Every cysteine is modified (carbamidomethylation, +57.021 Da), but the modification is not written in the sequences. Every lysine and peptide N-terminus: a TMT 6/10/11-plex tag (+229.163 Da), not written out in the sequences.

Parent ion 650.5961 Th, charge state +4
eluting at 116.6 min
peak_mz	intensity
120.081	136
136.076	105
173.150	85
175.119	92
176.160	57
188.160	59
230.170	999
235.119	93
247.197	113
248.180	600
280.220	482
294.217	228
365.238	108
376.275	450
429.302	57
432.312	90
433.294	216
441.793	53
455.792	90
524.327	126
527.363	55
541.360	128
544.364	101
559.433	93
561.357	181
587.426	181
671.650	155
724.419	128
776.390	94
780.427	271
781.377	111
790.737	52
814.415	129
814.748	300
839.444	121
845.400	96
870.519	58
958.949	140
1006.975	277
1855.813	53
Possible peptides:
#1 KPPEESTCFERPCFK (0.90)
Theoretical neutral mass: 2598.3543 Da
Error: +0.4 ppm
Explained intensity: 43%
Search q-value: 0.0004
Protein: ADAMTS-like protein 2 (ADAMTSL2, Q86TH1)
Order taken from the database: P2-E4, E5-R11, P12-F14
Interpreted peaks:
120.081	immonium F
230.170	intact tag
294.217	b1(2+)
376.275	y1
455.792	b4(2+)
559.433	a1
587.426	b1
671.650	y14(3+)
780.427	y4
845.400	y11(2+)
1006.975	y14(2+)

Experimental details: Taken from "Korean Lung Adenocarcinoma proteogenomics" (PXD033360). Sample origin: Homo sapiens. The digestion used trypsin. Precursors were fragmented using HCD; instrument: Q Exactive.